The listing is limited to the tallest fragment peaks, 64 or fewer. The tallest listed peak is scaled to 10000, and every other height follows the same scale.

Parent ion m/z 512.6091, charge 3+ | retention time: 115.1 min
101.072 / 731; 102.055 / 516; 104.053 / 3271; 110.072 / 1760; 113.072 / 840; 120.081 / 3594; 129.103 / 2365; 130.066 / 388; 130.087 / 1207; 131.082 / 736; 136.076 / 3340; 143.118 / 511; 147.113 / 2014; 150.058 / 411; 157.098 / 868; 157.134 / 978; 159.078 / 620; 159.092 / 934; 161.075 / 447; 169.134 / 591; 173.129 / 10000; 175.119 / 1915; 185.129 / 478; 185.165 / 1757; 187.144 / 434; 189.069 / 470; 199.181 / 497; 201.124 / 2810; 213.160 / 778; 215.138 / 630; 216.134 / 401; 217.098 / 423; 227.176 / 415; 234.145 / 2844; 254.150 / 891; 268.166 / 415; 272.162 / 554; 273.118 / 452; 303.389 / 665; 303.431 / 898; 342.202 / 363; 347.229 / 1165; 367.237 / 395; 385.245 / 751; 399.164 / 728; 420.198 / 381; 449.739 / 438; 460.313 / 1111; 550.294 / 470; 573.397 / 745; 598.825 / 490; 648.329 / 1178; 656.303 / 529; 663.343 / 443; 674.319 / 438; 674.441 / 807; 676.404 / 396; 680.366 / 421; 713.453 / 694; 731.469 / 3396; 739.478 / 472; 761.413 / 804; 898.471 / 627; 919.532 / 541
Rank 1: SLGGGTGSGMGTLLISK
Reliability: 0.50
Other candidates: SLGGGTGSGMGTLLLSK 0.50
The I/L forms fit the peaks equally well.
Measured neutral mass: 1534.805 Da
Peak identities (top candidate):
101.072 / 731 = n/a; 102.055 / 516 = n/a; 104.053 / 3271 = immonium M; 110.072 / 1760 = n/a; 113.072 / 840 = n/a; 120.081 / 3594 = n/a; 129.103 / 2365 = y1-H2O; 130.066 / 388 = n/a; 130.087 / 1207 = y1-NH3; 131.082 / 736 = GT-CO internal; 136.076 / 3340 = n/a; 143.118 / 511 = n/a; 147.113 / 2014 = y1; 150.058 / 411 = n/a; 157.098 / 868 = n/a; 157.134 / 978 = n/a; 159.078 / 620 = GT internal; 159.092 / 934 = n/a; 161.075 / 447 = GM-CO internal; 169.134 / 591 = n/a; 173.129 / 10000 = a2; 175.119 / 1915 = n/a; 185.129 / 478 = n/a; 185.165 / 1757 = n/a; 187.144 / 434 = TL-CO internal; 189.069 / 470 = GM internal; 199.181 / 497 = LL-CO internal; 201.124 / 2810 = b2; 213.160 / 778 = n/a; 215.138 / 630 = TL internal; 216.134 / 401 = y2-H2O; 217.098 / 423 = n/a; 227.176 / 415 = LL internal; 234.145 / 2844 = y2; 254.150 / 891 = GTL-H2O internal; 268.166 / 415 = n/a; 272.162 / 554 = GTL internal; 273.118 / 452 = GGGT internal; 303.389 / 665 = n/a; 303.431 / 898 = n/a; 342.202 / 363 = n/a; 347.229 / 1165 = y3; 367.237 / 395 = n/a; 385.245 / 751 = GTLL internal; 399.164 / 728 = n/a; 420.198 / 381 = n/a; 449.739 / 438 = n/a; 460.313 / 1111 = y4; 550.294 / 470 = n/a; 573.397 / 745 = y5; 598.825 / 490 = n/a; 648.329 / 1178 = n/a; 656.303 / 529 = b9-H2O; 663.343 / 443 = n/a; 674.319 / 438 = b9; 674.441 / 807 = y6; 676.404 / 396 = n/a; 680.366 / 421 = n/a; 713.453 / 694 = y7-H2O; 731.469 / 3396 = y7; 739.478 / 472 = n/a; 761.413 / 804 = n/a; 898.471 / 627 = n/a; 919.532 / 541 = y9

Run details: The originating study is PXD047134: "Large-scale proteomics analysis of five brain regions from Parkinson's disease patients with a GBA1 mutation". The sample is from Homo sapiens. Experimental condition: material: brain tissue; clinical group: idiopathic Parkinson's disease. Proteolysis: trypsin. Setup: Q Exactive HF, HCD.